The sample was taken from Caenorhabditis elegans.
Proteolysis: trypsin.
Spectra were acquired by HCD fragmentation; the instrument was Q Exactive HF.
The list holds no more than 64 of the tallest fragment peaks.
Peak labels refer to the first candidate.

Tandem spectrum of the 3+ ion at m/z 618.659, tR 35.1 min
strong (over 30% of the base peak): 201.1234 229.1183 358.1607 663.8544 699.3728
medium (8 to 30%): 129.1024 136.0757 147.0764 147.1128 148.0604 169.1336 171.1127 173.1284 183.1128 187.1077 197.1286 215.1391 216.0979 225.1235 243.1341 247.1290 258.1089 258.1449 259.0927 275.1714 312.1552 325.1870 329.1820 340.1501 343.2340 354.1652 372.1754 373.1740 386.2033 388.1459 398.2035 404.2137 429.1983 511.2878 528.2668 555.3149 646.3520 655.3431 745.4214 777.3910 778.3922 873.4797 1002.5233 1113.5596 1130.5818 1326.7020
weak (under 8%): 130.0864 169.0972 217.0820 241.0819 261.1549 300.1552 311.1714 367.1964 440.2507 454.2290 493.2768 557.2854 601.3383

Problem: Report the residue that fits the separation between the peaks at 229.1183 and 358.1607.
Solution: A residue mass of 129.0426, that of glutamate (E), matches the observed gap of 129.0424.

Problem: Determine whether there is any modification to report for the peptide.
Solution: Yes. Present: a diglycine remnant of ubiquitin on K12.

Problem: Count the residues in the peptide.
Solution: It has 15 residues.

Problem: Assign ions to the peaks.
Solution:
mz,ion
201.1234,a2
229.1183,b2
663.8544,y10^2
358.1607,b3
699.3728,y11^2
129.1024,y1-H2O
1326.7020,y10
646.3520,y4
1002.5233,y7
169.1336,int(PV-CO)
1130.5818,y8
197.1286,int(PV)
745.4214,y5
325.1870,int(PVQ)
259.0927,int(EE)
340.1501,b3-H2O
147.1128,y1
655.3431,y10-NH3^2
258.1449,y2-NH3
1113.5596,y8-NH3
873.4797,y6
386.2033,y3-H2O
171.1127,int(VA)
429.1983,int(EEVA)
528.2668,b5
404.2137,y3
258.1089,int(QE)
275.1714,y2
454.2290,int(PVQE)
300.1552,int(EVA)
169.0972,int(AP)
241.0819,int(EE-H2O)
557.2854,y8-NH3^2
130.0864,y1-NH3

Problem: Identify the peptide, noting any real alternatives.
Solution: VEEVAPVQEQVK(gg)EQK (confidence 99%)

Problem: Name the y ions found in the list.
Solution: y1, y2, y3, y4, y5, y6, y7, y8, y10 and y11.

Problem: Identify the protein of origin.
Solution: Nucleolar protein 16 (CELE_F49E2.5, A0A4V0IKJ7), residues 538 to 552.

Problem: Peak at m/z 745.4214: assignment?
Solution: m/z 745.4214 = y5; the last 5 residues (VKEQK), charge 1+.